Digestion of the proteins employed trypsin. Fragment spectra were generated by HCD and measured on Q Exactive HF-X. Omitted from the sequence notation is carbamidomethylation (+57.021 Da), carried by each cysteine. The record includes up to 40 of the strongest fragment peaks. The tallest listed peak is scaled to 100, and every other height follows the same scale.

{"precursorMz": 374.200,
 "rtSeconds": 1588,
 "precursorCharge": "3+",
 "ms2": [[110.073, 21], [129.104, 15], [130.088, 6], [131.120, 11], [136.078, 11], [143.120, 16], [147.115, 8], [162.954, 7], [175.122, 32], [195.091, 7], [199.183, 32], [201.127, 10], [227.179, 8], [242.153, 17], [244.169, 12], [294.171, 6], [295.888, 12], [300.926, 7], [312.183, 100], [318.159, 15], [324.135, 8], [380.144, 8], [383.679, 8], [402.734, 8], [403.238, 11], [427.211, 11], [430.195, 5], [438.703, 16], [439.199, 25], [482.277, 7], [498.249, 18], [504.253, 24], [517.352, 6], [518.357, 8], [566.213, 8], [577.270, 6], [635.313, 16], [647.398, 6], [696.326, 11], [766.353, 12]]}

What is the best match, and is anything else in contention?
ILQMHAN(+0.98)HR
Posterior probability: 0.99
Other candidates: nothing close

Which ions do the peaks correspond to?
110.07 -> H immonium, 175.12 -> y1, 199.18 -> a2, 227.18 -> b2, 242.15 -> int(LQ), 294.17 -> y2-H2O, 312.18 -> y2, 318.16 -> y5++, 324.14 -> int(HAN(+0.98)), 383.68 -> y6++, 427.21 -> y3, 439.20 -> y7-NH3++, 498.25 -> y4, 504.25 -> y8++, 635.31 -> y5, 766.35 -> y6

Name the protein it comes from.
Elongation factor G (fusA, A0A1D2JVD7, Brochothrix thermosphacta), residues 353 to 361.

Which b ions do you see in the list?
b2.